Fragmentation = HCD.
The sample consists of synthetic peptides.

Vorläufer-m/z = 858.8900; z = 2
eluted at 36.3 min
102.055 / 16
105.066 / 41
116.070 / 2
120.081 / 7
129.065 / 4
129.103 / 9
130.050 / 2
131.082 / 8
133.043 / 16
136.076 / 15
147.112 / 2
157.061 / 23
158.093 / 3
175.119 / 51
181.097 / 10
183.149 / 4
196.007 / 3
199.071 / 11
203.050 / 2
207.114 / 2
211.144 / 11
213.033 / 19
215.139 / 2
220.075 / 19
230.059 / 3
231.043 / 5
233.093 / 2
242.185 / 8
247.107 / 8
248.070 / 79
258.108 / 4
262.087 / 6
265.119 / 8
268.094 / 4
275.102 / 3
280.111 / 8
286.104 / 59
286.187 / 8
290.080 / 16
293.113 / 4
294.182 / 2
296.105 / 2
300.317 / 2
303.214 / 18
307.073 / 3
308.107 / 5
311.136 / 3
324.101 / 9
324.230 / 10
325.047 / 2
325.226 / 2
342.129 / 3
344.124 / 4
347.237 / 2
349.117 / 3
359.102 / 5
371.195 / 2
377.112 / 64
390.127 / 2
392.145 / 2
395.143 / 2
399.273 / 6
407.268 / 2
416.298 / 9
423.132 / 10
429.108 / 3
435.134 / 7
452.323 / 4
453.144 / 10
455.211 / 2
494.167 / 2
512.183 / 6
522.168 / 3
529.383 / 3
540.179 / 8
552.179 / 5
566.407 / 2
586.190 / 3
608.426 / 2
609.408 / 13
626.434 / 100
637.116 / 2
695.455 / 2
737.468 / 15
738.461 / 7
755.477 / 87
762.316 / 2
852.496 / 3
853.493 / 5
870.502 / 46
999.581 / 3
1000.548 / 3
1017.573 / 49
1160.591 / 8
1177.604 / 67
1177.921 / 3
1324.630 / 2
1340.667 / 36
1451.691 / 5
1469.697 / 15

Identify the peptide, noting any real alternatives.
1. SC(cam)EYC(cam)FDEPLLKR: 0.99

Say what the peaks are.
| m/z | ion |
|---|---|
| 102.06 | Imm-E |
| 120.08 | Imm-F |
| 133.04 | Imm-C(cam) |
| 136.08 | Imm-Y |
| 158.09 | y_1-NH3 |
| 175.12 | y_1 |
| 183.15 | int(PL-CO) |
| 211.14 | int(PL) |
| 220.08 | a_2 |
| 230.06 | b_2-H2O |
| 242.19 | int(LK) |
| 248.07 | b_2 |
| 262.09 | int(C(cam)E-CO) |
| 265.12 | int(EY-CO) |
| 275.10 | int(EY-H2O) |
| 280.11 | int(C(cam)F-CO) |
| 286.19 | y_2-NH3 |
| 290.08 | int(C(cam)E) |
| 293.11 | int(EY) |
| 296.11 | int(YC(cam)-CO) |
| 303.21 | y_2 |
| 308.11 | int(C(cam)F) |
| 324.10 | int(YC(cam)) |
| 324.23 | int(PLL) |
| 342.13 | int(DEP) |
| 349.12 | a_3 |
| 359.10 | b_3-H2O |
| 377.11 | b_3 |
| 392.15 | int(FDE) |
| 399.27 | y_3-NH3 |
| 416.30 | y_3 |
| 423.13 | int(C(cam)FD) |
| 435.13 | int(C(cam)EY-H2O) |
| 452.32 | int(PLLK) |
| 453.14 | int(C(cam)EY) |
| 455.21 | int(DEPL) |
| 512.18 | a_4 |
| 522.17 | b_4-H2O |
| 529.38 | y_4 |
| 540.18 | b_4 |
| 552.18 | int(C(cam)FDE) |
| 609.41 | y_5-NH3 |
| 626.43 | y_5 |
| 737.47 | y_6-H2O |
| 755.48 | y_6 |
| 852.50 | y_7-H2O |
| 870.50 | y_7 |
| 1000.55 | y_8-NH3 |
| 1017.57 | y_8 |
| 1177.60 | y_9 |
| 1340.67 | y_10 |
| 1451.69 | y_11-H2O |
| 1469.70 | y_11 |

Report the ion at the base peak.
m/z 626.434: y_5, the last 5 residues (PLLKR), charge 1+.